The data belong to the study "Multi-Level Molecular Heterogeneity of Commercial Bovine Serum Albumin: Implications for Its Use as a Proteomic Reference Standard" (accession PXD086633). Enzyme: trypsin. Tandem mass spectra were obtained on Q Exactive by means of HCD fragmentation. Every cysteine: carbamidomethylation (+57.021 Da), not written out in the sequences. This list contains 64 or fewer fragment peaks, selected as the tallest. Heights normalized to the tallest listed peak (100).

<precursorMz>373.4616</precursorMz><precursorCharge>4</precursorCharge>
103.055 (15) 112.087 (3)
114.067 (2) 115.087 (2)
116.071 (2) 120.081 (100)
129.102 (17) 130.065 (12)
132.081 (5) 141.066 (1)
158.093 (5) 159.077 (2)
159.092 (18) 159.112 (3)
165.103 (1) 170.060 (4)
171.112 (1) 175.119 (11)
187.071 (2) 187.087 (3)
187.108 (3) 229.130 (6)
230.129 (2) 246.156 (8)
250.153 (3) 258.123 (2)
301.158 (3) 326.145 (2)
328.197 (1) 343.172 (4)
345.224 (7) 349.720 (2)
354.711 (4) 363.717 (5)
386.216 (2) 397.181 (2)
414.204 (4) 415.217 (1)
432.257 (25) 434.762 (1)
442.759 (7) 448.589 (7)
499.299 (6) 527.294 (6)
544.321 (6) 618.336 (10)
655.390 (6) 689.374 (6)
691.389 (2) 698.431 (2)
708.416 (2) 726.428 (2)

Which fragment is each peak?
175.119,y1
246.156,y2
345.224,y3
432.257,y4
618.336,y5
689.374,y6
448.589,y12+++
158.093,y1-NH3
229.130,y2-NH3
328.197,y3-NH3
301.158,y5-NH3++
187.087,b2-H2O
159.077,internal GE-CO
159.112,internal SV-CO
171.112,internal VA
187.071,internal GE
187.108,internal SV
230.129,internal AW-CO
258.123,internal AW
343.172,internal GER
112.087,imm(R-NH3)
120.081,imm(F)
159.092,imm(W)

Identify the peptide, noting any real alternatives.
FGERALKAWSVAR (prob. 99%)

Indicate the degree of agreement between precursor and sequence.
The expected m/z is 373.4611, making the error +1.3 ppm.

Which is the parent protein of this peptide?
Albumin (ALB, P02769), residues 229 to 241.